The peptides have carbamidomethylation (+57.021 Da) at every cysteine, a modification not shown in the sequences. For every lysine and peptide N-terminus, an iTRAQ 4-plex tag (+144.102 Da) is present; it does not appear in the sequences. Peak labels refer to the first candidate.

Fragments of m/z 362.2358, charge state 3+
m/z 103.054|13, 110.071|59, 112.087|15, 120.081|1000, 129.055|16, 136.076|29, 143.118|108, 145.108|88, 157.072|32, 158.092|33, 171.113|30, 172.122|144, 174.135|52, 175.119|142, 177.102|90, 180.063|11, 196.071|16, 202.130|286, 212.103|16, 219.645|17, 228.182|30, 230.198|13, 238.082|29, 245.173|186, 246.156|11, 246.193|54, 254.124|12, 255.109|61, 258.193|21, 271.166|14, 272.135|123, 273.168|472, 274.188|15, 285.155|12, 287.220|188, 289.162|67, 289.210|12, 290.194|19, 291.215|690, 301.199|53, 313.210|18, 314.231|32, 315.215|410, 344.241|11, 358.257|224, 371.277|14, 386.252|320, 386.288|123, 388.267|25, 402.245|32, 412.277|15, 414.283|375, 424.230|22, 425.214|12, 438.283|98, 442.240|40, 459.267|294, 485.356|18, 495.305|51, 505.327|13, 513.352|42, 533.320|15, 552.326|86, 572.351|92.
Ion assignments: 175.119 [y(1)], 289.162 [y(2)], 402.245 [y(3)], 459.267 [y(4)], 572.351 [y(5)], 202.130 [b(1)], 315.215 [b(2)], 414.283 [b(3)], 513.352 [b(4)], 158.092 [y(1)-NH3], 272.135 [y(2)-NH3], 442.240 [y(4)-NH3], 174.135 [a(1)], 287.220 [a(2)], 386.288 [a(3)], 485.356 [a(4)], 285.155 [int GIN], 112.087 [imm. R-NH3], 145.108 [whole tag]
ID: GIVVLGINR
Reliability: 99%
Alternatives: none
Precursor mass error: -2.8 ppm
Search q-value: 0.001
Source protein: Methylglutaconyl-CoA hydratase, mitochondrial (Auh, Q9JLZ3)
Species: Mus musculus
Neutral mass: 1083.686 Da

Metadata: Sample species: Mus musculus. Protease used: trypsin. Instrument used: Q Exactive.